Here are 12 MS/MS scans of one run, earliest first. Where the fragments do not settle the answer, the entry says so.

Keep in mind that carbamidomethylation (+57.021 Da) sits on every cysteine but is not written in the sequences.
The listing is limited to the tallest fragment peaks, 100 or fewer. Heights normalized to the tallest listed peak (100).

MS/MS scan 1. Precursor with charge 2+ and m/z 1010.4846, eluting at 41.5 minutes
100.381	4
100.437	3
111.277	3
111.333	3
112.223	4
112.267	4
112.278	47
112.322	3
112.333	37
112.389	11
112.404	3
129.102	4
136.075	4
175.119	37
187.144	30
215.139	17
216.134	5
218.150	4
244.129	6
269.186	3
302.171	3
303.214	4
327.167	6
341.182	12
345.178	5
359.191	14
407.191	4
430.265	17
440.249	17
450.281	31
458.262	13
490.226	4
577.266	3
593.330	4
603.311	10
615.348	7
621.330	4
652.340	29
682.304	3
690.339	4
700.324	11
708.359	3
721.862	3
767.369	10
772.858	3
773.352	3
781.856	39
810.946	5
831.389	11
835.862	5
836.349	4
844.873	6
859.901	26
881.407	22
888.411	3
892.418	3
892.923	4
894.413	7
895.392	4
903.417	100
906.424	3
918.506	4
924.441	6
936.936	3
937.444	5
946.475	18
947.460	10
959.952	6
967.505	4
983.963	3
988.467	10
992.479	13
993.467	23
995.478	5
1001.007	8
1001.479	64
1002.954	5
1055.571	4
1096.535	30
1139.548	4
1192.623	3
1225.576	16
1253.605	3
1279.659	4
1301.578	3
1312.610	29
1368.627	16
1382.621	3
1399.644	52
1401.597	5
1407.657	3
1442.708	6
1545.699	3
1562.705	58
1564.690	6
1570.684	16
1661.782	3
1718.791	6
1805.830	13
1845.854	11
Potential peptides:
1) TISGVYSSESKNDSDFKR 99%
Order not shown by the fragments: S10-K11, S14-D15
Fragment matches:
136.075 → immonium Y
175.119 → y1
187.144 → a2
215.139 → b2
216.134 → internal SK
244.129 → internal SGV
302.171 → b3
303.214 → y2
327.167 → internal ESK-H2O
341.182 → b4-H2O
345.178 → internal ESK
359.191 → b4
407.191 → internal SGVY
430.265 → a5
440.249 → b5-H2O
450.281 → y3
458.262 → b5
593.330 → a6
603.311 → b6-H2O
621.330 → b6
652.340 → y5
690.339 → b7-H2O
700.324 → y12²⁺
708.359 → b7
767.369 → y6
772.858 → y13-H2O²⁺
773.352 → y13-NH3²⁺
781.856 → y13²⁺
831.389 → y14²⁺
859.901 → y15²⁺
881.407 → y7
894.413 → y16-H2O²⁺
903.417 → y16²⁺
906.424 → b9-H2O
959.952 → y17²⁺
992.479 → y8-NH3
1001.479 → precursor-H2O²⁺
1096.535 → y9
1139.548 → b11
1225.576 → y10
1253.605 → b12
1312.610 → y11
1368.627 → b13
1382.621 → y12-NH3
1399.644 → y12
1562.705 → y13
1570.684 → b15
1661.782 → y14
1718.791 → y15
1805.830 → y16
1845.854 → b17

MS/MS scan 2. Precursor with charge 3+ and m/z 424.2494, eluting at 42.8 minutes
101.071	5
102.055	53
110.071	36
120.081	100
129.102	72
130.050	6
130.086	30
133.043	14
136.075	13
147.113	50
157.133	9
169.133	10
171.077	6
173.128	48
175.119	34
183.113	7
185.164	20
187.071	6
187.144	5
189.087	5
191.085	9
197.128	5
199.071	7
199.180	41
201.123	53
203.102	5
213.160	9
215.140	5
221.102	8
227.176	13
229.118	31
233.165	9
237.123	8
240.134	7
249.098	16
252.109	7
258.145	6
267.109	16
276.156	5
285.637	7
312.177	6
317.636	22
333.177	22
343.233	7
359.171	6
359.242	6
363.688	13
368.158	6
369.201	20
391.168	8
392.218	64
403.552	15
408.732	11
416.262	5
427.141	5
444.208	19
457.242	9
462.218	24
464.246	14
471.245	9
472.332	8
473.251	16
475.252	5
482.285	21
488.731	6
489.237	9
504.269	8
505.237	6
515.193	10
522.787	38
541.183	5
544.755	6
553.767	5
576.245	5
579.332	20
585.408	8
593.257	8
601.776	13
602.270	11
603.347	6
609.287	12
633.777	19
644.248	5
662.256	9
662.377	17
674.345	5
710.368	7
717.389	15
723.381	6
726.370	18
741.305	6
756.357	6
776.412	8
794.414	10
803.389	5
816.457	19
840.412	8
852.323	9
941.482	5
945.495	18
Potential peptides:
1) LLVEVNKQAEK 99%
Order not shown by the fragments: Q8-A9
Fragment matches:
101.071 → immonium Q
102.055 → immonium E
129.102 → y1-H2O
130.086 → y1-NH3
147.113 → y1
199.180 → a2
227.176 → b2
258.145 → y2-H2O
276.156 → y2
408.732 → y7²⁺
457.242 → y4-H2O
464.246 → y8-H2O²⁺
473.251 → y8²⁺
475.252 → y4
522.787 → y9²⁺
579.332 → y10²⁺
603.347 → y5
717.389 → y6
816.457 → y7
945.495 → y8
Likely co-fragmented peptide: TEHM[+15.9949]FFEGEK, charge 3, m/z 424.18; its peaks: y3 333.177, b3 368.158, y4 462.218, b4 515.193, y5 609.287, b5 662.256, y6 756.357

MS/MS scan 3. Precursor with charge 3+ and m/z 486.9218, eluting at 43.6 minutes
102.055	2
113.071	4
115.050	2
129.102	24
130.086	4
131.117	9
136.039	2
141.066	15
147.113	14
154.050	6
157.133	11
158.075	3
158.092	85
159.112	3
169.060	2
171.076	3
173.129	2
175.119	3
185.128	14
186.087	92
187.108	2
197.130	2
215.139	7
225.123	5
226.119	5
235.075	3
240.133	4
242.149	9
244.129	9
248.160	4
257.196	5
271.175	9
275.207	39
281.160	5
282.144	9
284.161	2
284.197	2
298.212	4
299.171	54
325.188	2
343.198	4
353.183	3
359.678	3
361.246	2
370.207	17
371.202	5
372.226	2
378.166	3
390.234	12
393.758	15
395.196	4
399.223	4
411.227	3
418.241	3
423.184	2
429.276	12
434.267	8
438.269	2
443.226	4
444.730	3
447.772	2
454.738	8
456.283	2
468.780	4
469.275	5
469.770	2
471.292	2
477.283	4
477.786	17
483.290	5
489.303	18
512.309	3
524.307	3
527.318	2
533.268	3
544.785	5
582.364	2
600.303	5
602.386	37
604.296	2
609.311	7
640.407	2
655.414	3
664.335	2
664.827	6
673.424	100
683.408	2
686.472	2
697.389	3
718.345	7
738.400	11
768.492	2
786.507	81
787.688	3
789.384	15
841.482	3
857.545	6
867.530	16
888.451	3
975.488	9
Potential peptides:
1) LQEISVANADKDR 99%
Order not shown by the fragments: L1-Q2, N8-A9, K11-D12
Fragment matches:
102.055 → immonium E
158.092 → y1-NH3
175.119 → y1
225.123 → b2-NH3
242.149 → b2
343.198 → a3
353.183 → b3-H2O
359.678 → y6²⁺
395.196 → y7²⁺
418.241 → y3
444.730 → y8²⁺
533.268 → y4
544.785 → y10²⁺
600.303 → y11-H2O²⁺
609.311 → y11²⁺
664.335 → y12-H2O²⁺
664.827 → y12-NH3²⁺
718.345 → y6
789.384 → y7
888.451 → y8
975.488 → y9

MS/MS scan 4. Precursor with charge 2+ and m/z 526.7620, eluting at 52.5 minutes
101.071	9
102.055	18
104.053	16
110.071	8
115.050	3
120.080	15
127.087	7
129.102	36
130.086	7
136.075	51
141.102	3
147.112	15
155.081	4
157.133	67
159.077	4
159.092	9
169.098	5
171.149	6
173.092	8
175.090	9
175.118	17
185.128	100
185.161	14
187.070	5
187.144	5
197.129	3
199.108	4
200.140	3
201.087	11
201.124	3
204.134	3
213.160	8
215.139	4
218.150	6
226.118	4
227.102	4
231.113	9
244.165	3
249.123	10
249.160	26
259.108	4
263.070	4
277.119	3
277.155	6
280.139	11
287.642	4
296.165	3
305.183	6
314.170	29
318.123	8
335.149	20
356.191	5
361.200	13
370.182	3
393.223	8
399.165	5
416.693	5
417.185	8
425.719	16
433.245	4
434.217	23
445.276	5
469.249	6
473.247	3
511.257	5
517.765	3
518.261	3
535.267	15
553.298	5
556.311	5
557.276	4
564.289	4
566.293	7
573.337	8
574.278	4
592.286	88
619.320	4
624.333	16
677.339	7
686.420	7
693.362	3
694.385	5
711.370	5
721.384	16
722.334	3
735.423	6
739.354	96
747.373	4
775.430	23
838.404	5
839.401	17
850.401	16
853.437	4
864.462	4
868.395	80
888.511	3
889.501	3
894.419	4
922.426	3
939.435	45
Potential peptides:
1) IAEFGTVCR 50%
2) LAEFGTVCR 50%
Fragment matches, assuming the first:
102.055 → immonium E
120.080 → immonium F
157.133 → a2
159.077 → internal GT
173.092 → internal AE-CO
175.118 → y1
185.128 → b2
201.087 → internal AE
201.124 → internal TV
249.123 → internal EF-CO
259.108 → internal EF-H2O
277.119 → internal EF
287.642 → y5-H2O²⁺
314.170 → b3
318.123 → y2-NH3
335.149 → y2
370.182 → y6²⁺
434.217 → y3
518.261 → b5
535.267 → y4
574.278 → y5-H2O
592.286 → y5
722.334 → y6-NH3
739.354 → y6
868.395 → y7
939.435 → y8
Likely co-fragmented peptide: AAHLPEQM[+15.9949]IQNIAK, charge 3, m/z 527.28; its peaks: y1 147.112, y2 218.150, b3 280.139, b4 393.223, y4 445.276, y5 573.337, b6 619.320, y6 686.420, b7 747.373

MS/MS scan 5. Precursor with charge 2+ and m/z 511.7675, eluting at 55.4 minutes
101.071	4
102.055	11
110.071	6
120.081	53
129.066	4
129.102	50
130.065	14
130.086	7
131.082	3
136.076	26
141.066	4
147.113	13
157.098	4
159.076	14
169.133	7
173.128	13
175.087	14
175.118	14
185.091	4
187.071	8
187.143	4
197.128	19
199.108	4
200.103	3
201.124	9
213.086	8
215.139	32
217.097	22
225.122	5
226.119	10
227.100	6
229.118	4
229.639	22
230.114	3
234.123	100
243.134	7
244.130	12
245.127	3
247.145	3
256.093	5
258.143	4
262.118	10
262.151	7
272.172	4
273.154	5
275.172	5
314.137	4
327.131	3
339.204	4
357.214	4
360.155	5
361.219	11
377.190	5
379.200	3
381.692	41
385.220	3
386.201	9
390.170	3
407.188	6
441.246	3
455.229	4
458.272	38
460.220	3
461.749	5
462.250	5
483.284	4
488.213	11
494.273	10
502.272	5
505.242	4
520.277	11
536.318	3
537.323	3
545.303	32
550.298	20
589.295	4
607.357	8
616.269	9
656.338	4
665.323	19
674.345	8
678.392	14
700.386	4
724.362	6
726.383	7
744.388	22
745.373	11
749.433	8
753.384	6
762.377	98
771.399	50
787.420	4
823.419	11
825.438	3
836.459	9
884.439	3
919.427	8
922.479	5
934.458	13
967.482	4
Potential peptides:
1) DASAAIYGVR 90%
Order not shown by the fragments: D1-A2, Y7-V9
Fragment matches:
136.076 → immonium Y
159.076 → a2
175.118 → y1
187.071 → b2
256.093 → b3-H2O
327.131 → b4-H2O
494.273 → y4
607.357 → y5
678.392 → y6
749.433 → y7
836.459 → y8
Likely co-fragmented peptide: ELLDKYPESPVSR, charge 3, m/z 511.60; its peaks: b2 243.134, y2 262.151, y3 361.219, y4 458.272, y5 545.303, y6 674.345, y7 771.399, y8 934.458

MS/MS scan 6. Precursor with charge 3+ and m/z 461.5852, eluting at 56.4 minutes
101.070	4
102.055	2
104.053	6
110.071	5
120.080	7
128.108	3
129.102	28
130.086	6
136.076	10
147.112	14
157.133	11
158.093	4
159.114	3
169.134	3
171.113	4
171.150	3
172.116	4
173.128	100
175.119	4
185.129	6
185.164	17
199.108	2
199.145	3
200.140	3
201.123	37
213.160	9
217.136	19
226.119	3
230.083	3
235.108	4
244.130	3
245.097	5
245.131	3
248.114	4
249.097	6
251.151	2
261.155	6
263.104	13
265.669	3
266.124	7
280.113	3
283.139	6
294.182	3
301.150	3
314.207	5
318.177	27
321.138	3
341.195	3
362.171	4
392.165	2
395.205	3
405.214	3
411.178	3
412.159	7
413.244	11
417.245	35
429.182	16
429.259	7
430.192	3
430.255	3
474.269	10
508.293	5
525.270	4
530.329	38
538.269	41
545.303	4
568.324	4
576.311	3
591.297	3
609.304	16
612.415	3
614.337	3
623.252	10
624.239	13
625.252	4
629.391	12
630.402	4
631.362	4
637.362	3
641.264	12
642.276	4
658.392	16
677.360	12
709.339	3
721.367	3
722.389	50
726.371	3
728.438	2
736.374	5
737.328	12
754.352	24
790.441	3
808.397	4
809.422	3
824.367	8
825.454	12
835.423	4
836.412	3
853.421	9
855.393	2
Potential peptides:
1) QHYPDIVIVGNK 99%
Order not shown by the fragments: Q1-H2, Y3-P4
Fragment matches:
101.070 → a1
110.071 → immonium H
129.102 → y1-H2O
130.086 → y1-NH3
136.076 → immonium Y
147.112 → y1
244.130 → y2-NH3
248.114 → b2-H2O
249.097 → b2-NH3
261.155 → y2
265.669 → y5²⁺
266.124 → b2
301.150 → y3-NH3
318.177 → y3
321.138 → b5²⁺
411.178 → b3-H2O
412.159 → b3-NH3
417.245 → y4
429.259 → y8²⁺
530.329 → y5
623.252 → b5-H2O
624.239 → b5-NH3
629.391 → y6
641.264 → b5
737.328 → b6-NH3
754.352 → b6
853.421 → b7
Likely co-fragmented peptide: TVLAPM[+15.9949]FK, charge 2, m/z 461.76; its peaks: b2 201.123, y2 294.182, b3 314.207, y4 538.269, y5 609.304, y6 722.389

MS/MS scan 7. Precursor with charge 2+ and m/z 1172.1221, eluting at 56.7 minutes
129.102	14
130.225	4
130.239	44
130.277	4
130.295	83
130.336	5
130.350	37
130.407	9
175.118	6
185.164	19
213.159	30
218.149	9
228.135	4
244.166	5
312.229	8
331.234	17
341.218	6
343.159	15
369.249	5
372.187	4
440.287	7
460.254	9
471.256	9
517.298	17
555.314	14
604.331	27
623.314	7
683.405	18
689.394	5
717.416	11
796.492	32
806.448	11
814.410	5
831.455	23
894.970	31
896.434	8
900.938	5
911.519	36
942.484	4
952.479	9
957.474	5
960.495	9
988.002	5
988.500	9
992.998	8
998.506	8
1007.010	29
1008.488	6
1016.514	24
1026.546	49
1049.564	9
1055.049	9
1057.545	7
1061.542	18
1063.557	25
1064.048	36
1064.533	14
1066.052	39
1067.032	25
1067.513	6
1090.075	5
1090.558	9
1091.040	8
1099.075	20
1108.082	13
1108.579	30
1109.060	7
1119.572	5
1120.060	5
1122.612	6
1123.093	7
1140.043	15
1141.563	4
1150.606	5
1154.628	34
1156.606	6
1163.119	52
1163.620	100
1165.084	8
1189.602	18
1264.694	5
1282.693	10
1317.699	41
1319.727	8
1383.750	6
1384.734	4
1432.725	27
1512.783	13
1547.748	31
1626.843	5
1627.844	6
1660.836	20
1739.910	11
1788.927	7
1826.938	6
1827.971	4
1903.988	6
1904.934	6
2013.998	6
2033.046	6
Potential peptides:
1) VIVGADKIDDKQTENLSGEIAK 99%
Order not shown by the fragments: V1-I2
Fragment matches:
129.102 → y1-H2O
185.164 → a2
213.159 → b2
218.149 → y2
228.135 → internal NL
312.229 → b3
331.234 → y3
341.218 → internal IVGA
343.159 → internal VGAD
369.249 → b4
372.187 → internal DKQ
440.287 → b5
517.298 → y5
555.314 → b6
604.331 → y6
683.405 → b7
717.416 → y7
796.492 → b8
831.455 → y8
894.970 → y16²⁺
911.519 → b9
942.484 → b18²⁺
952.479 → y17²⁺
960.495 → y9
988.002 → y18²⁺
988.500 → y18²⁺ M+1
998.506 → b19-NH3²⁺
1007.010 → b19²⁺
1016.514 → y19²⁺
1026.546 → b10
1055.049 → b20-NH3²⁺
1057.545 → y20-NH3²⁺
1061.542 → y10
1063.557 → b20²⁺
1066.052 → y20²⁺
1090.075 → b21-H2O²⁺
1090.558 → b21-NH3²⁺
1099.075 → b21²⁺
1154.628 → b11
1163.119 → precursor-H2O²⁺
1163.620 → precursor-NH3²⁺
1189.602 → y11
1264.694 → b12-H2O
1282.693 → b12
1317.699 → y12
1383.750 → b13
1432.725 → y13
1512.783 → b14
1547.748 → y14
1626.843 → b15
1627.844 → b15 M+1
1660.836 → y15
1739.910 → b16
1788.927 → y16
1826.938 → b17
1903.988 → y17
2013.998 → y19-H2O

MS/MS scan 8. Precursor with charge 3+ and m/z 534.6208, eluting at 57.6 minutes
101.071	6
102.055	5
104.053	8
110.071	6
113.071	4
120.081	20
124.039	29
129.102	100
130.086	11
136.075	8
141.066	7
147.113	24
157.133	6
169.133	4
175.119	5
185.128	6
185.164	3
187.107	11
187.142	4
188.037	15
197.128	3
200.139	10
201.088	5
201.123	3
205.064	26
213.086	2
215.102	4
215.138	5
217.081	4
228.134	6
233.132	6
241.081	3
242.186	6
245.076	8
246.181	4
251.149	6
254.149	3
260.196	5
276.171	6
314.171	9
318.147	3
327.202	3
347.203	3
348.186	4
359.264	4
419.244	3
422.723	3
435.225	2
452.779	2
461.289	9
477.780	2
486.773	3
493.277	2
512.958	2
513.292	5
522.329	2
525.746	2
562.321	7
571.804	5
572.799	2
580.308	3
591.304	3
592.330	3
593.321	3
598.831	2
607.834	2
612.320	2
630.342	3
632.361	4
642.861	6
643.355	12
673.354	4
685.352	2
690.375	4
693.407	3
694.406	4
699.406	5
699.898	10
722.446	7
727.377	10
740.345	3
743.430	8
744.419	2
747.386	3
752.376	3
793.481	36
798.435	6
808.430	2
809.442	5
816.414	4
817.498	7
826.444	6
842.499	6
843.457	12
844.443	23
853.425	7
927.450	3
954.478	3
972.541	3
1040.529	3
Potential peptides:
1) GM[+15.9949]IAEIKPNGTDIVK 99%
Order not shown by the fragments: G1-M2, A4-K7, P8-N9, G10-D12
Fragment matches:
102.055 → immonium E
104.053 → immonium M
129.102 → y1-H2O
130.086 → y1-NH3
141.066 → b2-CH4SO
147.113 → y1
205.064 → b2
246.181 → y2
254.149 → b3-CH4SO
318.147 → b3
359.264 → y3
513.292 → precursor-CH4SO³⁺
598.831 → y11-NH3²⁺
632.361 → y6
642.861 → y12²⁺
699.406 → y13²⁺
843.457 → y8
Likely co-fragmented peptide: IAKLEQDLQTLSNK, charge 3, m/z 534.30; its peaks: b2 185.128, y3 348.186, y5 562.321, y6 690.375, b7 798.435

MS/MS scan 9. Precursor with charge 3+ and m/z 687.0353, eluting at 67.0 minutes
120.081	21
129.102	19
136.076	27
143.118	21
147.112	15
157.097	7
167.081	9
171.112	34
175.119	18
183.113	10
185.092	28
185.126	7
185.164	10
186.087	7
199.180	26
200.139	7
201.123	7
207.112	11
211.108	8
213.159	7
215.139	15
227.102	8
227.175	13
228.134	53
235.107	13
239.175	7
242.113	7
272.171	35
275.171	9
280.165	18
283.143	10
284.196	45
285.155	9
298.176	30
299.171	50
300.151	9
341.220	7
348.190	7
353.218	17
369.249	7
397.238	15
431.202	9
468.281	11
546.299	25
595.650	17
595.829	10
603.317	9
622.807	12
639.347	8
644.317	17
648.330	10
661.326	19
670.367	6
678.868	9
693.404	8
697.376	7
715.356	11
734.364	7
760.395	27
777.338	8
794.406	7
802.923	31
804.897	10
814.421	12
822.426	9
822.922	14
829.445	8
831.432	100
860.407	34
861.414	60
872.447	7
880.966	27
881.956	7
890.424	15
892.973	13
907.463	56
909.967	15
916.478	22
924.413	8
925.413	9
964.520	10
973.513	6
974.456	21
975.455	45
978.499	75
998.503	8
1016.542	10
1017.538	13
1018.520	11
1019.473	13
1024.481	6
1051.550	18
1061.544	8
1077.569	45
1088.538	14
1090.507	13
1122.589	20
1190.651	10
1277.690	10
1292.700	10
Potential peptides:
1) LNAVGPNTGLASGVDKLYNR 99%
Order not shown by the fragments: P6-N7, G9-L10, G13-D15, K16-N19
Fragment matches:
136.076 → immonium Y
175.119 → y1
200.139 → a2
211.108 → b2-NH3
228.134 → b2
285.155 → internal NAV
299.171 → b3
693.404 → y5
697.376 → y13²⁺
794.406 → y15-NH3²⁺
802.923 → y15²⁺
822.426 → y16-H2O²⁺
822.922 → y16-NH3²⁺
831.432 → y16²⁺
872.447 → y17-NH3²⁺
880.966 → y17²⁺
916.478 → y18²⁺
964.520 → y8
973.513 → y19²⁺
1051.550 → y9
1077.569 → b12-H2O
1122.589 → y10
1292.700 → y12
Likely co-fragmented peptide: AVLINPDGSLTDR, charge 2, m/z 685.87; its peaks: b2 171.112, b3 284.196, y6 648.330, y8 860.407, y9 974.456

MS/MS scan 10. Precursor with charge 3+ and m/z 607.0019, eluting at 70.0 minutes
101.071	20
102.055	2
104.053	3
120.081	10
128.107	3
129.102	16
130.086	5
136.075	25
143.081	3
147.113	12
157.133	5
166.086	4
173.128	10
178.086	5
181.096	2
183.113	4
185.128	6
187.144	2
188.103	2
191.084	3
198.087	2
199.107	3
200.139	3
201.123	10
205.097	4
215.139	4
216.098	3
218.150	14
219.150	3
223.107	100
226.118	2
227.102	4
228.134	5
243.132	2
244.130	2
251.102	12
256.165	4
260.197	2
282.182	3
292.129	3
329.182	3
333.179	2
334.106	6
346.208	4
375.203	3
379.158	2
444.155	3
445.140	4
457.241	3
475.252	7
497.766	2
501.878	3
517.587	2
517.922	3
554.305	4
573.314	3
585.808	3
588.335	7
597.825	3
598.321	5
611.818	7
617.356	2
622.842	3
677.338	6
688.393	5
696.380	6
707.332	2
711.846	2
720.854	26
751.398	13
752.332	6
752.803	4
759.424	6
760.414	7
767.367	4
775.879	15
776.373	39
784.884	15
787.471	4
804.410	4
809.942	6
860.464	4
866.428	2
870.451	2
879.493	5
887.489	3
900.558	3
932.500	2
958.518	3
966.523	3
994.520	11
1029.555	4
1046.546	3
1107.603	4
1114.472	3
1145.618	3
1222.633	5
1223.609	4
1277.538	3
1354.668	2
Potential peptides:
1) VTVQFVVNKDGSIVDAK 99%
Order not shown by the fragments: D10-V14
Fragment matches:
101.071 → immonium Q
120.081 → immonium F
129.102 → y1-H2O
130.086 → y1-NH3
147.113 → y1
173.128 → a2
183.113 → b2-H2O
200.139 → y2-H2O
201.123 → b2
218.150 → y2
219.150 → y2 M+1
282.182 → b3-H2O
333.179 → y3
573.314 → y11²⁺
585.808 → b11-NH3²⁺
622.842 → y12²⁺
696.380 → y13²⁺
751.398 → y14-H2O²⁺
760.414 → y14²⁺
804.410 → y8
809.942 → y15²⁺
860.464 → y16²⁺
887.489 → b8
932.500 → y9
1046.546 → y10
1145.618 → y11
Likely co-fragmented peptide: SYQSMDIDKYIEQAK, charge 3, m/z 606.96; its peaks: b2 251.102, y3 346.208, b3 379.158, y4 475.252, y5 588.335, y7 879.493, y8 994.520, y9 1107.603, y10 1222.633

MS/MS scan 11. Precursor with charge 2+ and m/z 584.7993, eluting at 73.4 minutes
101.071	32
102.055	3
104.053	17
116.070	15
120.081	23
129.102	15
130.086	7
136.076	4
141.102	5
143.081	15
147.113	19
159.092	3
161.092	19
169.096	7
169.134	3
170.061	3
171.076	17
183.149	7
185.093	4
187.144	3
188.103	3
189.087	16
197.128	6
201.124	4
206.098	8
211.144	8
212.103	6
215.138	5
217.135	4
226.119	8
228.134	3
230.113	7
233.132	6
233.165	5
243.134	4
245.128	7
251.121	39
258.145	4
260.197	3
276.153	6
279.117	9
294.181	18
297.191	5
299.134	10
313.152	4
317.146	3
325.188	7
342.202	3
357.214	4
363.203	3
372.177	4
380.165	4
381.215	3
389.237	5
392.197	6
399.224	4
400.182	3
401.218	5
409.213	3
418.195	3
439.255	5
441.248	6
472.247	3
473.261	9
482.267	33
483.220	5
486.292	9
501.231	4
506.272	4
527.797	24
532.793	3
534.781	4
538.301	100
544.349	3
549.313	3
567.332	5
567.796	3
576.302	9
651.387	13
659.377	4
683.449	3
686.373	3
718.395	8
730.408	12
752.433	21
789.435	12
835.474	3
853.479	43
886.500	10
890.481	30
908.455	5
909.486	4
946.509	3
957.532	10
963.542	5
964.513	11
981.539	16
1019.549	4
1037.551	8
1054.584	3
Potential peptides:
1) MFTASELLEK 99%
Order not shown by the fragments: S5-L7
Fragment matches:
102.055 → immonium E
104.053 → immonium M
120.081 → immonium F
129.102 → y1-H2O
130.086 → y1-NH3
147.113 → y1
251.121 → a2
258.145 → y2-H2O
276.153 → y2
279.117 → b2
380.165 → b3
389.237 → y3
718.395 → y6
789.435 → y7
890.481 → y8
1019.549 → y9-H2O
1037.551 → y9
Likely co-fragmented peptide: STQTTIPFFK, charge 2, m/z 585.31; its peaks: b2 189.087, y2 294.181, b3 317.146, b4 418.195, y3 441.248, y4 538.301, y5 651.387, y6 752.433, y7 853.479, y8 981.539

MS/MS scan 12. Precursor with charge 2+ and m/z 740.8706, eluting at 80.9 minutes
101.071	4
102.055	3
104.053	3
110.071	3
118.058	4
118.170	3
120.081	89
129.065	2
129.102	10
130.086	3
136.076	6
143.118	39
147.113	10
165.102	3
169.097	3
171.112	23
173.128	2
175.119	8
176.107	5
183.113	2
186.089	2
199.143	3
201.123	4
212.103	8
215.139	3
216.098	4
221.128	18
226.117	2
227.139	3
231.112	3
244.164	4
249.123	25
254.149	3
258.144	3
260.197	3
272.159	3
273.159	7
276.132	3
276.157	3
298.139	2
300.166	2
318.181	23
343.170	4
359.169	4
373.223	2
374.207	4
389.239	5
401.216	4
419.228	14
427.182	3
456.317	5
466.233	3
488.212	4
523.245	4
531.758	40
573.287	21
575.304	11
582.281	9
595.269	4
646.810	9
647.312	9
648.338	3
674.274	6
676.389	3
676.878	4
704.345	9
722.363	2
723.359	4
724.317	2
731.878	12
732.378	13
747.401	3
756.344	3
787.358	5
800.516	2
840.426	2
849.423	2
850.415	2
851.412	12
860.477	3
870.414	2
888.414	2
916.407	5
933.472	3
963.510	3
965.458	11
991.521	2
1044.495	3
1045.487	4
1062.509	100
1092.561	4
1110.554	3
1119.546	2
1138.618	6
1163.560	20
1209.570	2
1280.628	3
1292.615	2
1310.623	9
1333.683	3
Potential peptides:
1) GIFTPNFEGEIEK 99%
Order not shown by the fragments: G1-I2, G9-E10
Fragment matches:
102.055 → immonium E
120.081 → immonium F
129.102 → y1-H2O
130.086 → y1-NH3
143.118 → a2
147.113 → y1
171.112 → b2
212.103 → internal PN
221.128 → internal FT-CO
231.112 → internal FT-H2O
249.123 → internal FT
258.144 → y2-H2O
276.157 → y2
300.166 → b3-H2O
318.181 → b3
359.169 → internal PNF
389.239 → y3
401.216 → b4-H2O
419.228 → b4
488.212 → internal PNFE
523.245 → y9-NH3²⁺
531.758 → y9²⁺
575.304 → y5
582.281 → y10²⁺
646.810 → y11-H2O²⁺
647.312 → y11-H2O²⁺ M+1
674.274 → internal PNFEGE
704.345 → y6
851.412 → y7
965.458 → y8
1044.495 → y9-H2O
1045.487 → y9-NH3
1062.509 → y9
1163.560 → y10
1292.615 → y11-H2O
1310.623 → y11

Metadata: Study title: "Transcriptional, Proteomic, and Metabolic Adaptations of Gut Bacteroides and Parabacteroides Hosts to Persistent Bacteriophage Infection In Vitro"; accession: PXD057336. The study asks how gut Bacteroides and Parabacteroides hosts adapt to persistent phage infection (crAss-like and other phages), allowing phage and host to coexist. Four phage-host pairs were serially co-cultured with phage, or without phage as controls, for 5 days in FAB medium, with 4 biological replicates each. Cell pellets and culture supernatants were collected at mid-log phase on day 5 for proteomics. Cleaved with trypsin. The measurements used Orbitrap Exploris 480 as the mass spectrometer and HCD for fragmentation.